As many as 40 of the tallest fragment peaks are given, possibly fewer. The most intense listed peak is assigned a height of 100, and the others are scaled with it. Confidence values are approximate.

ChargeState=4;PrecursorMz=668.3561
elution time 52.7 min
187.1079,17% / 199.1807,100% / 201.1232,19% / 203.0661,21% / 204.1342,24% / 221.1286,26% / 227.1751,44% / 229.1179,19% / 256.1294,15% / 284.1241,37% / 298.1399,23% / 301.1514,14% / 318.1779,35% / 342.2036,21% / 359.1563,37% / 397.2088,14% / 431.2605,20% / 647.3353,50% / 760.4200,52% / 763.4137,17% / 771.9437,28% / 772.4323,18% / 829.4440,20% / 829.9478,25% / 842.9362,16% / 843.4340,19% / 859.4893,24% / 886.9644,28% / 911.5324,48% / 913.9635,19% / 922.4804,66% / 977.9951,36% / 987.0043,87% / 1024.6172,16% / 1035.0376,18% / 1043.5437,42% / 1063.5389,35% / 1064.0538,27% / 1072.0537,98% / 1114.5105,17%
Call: ILDSVGIEADDDRLNK[Carbamidomethyl]VISELNGK (tentative); or ILDSVGIEADDD[Carbamidomethyl]RLNKVISELNGK (doubtful); or ILDSVGIEADD[Carbamidomethyl]DRLNKVISELNGK (doubtful)
Localization is not certain.
Marked peaks, taking the likeliest candidate: 204.1342: y2 | 318.1779: y3 | 431.2605: y4 | 647.3353: y6 | 760.4200: y7 | 859.4893: y8 | 771.9437: y13++ | 829.4440: y14++ | 886.9644: y15++ | 922.4804: y16++ | 987.0043: y17++ | 1043.5437: y18++ | 1072.0537: y19++ | 227.1751: b2 | 342.2036: b3 | 187.1079: y2-NH3 | 301.1514: y3-NH3 | 763.4137: y13-NH3++ | 913.9635: y16-NH3++ | 977.9951: y17-H2O++ | 1035.0376: y18-NH3++ | 1063.5389: y19-NH3++ | 199.1807: a2 | 201.1232: internal IS | 203.0661: internal DS | 229.1179: internal LD | 359.1563: internal DSVG | 829.9478: y14++ 13C

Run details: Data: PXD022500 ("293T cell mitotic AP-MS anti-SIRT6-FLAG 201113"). Organism: Homo sapiens. Experimental condition: strain: HEK293T; material: cells; treatment: paclitaxel (mitotic arrest); time: mitosis; medium: DMEM with 10% fetal bovine serum; extract: anti-FLAG immunoprecipitation, in-gel digest. The proteins were cleaved with trypsin. Data were collected with HCD fragmentation on Q Exactive HF.